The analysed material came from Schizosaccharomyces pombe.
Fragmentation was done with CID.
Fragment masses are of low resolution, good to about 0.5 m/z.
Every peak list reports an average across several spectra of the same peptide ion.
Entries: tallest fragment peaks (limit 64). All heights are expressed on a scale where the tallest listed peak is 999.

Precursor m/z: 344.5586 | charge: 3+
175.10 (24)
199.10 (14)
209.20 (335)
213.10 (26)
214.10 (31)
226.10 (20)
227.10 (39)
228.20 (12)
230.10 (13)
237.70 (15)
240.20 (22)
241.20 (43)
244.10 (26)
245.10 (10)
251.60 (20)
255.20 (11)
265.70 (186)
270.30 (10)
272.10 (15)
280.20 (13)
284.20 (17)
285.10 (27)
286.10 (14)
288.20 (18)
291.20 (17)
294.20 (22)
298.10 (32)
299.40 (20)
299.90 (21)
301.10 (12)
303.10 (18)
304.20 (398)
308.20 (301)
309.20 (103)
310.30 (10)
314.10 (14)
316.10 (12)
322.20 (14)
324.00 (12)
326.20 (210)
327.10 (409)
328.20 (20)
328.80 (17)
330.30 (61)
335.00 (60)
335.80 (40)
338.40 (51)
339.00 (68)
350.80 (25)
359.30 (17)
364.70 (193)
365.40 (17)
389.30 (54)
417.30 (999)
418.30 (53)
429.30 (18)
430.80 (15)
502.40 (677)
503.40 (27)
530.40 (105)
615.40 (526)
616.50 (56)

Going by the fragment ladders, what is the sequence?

The precursor at m/z 344.5586, charge 3+, has a neutral mass of 1030.654 Da.

Stepping through the y ions from the C-terminus, beginning from water plus a proton (19.018):
y1 175.10: +156.08 = R
y2 304.20: +129.10 = E
y3 417.30: +113.10 = L/I
y4 530.40: +113.10 = L/I
From the last y ion to the whole peptide (MH+): 501.26 = a gap, not read here

b ladder as read from the N-terminus, with a proton (1.007) as the base:
b 389.30: +388.29 = a gap, not read here
b 502.40: +113.10 = L/I
b 615.40: +113.00 = L/I
Gap between the last b ion and the whole peptide (MH+, less water): 398.25 = a gap, not read here

What the steps support is (388.29 Da)LLLER; they leave the rest open. L = Leu or Ile.

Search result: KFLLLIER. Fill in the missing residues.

KFL accounts for the 388.29 gap (calc. 388.247).
Peptide mass: 1030.654 Da (calculated).

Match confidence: secure
What each peak is:
y1	175.10
y2	304.20
y3	417.30
y3++	209.20
y4	530.40
y4++	265.70
b3	389.30
b4	502.40
b5	615.40
b5++	308.20
b6++	364.70
y3 isotope	418.30
b4 isotope	503.40
b5 isotope	616.50